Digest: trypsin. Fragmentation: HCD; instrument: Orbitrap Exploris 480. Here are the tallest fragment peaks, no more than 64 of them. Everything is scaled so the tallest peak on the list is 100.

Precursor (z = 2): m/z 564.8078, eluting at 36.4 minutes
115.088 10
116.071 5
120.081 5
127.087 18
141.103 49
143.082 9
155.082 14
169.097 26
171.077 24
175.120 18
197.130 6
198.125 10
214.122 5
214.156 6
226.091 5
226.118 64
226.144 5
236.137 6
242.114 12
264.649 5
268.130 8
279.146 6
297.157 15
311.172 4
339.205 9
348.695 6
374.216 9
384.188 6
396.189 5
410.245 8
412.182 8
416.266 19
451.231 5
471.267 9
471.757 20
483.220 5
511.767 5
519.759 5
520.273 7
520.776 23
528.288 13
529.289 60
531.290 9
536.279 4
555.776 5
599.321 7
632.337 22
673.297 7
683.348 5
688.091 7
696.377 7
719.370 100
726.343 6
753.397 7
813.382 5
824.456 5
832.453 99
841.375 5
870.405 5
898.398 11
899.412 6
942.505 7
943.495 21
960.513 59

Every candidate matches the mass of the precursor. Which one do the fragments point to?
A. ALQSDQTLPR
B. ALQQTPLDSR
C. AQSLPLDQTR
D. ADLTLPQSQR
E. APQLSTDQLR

Final answer: E, APQLSTDQLR.

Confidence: secure, 99%
Ion assignments:
175.120: y1
416.266: y3
531.290: y4
632.337: y5
719.370: y6
832.453: y7
960.513: y8
529.289: y9(2+)
169.097: b2
297.157: b3
410.245: b4
942.505: y8-18
943.495: y8-17
471.757: y8-18(2+)
520.776: y9-17(2+)
279.146: b3-18
141.103: a2
198.125: int. PQ-28
226.118: int. PQ
339.205: int. PQL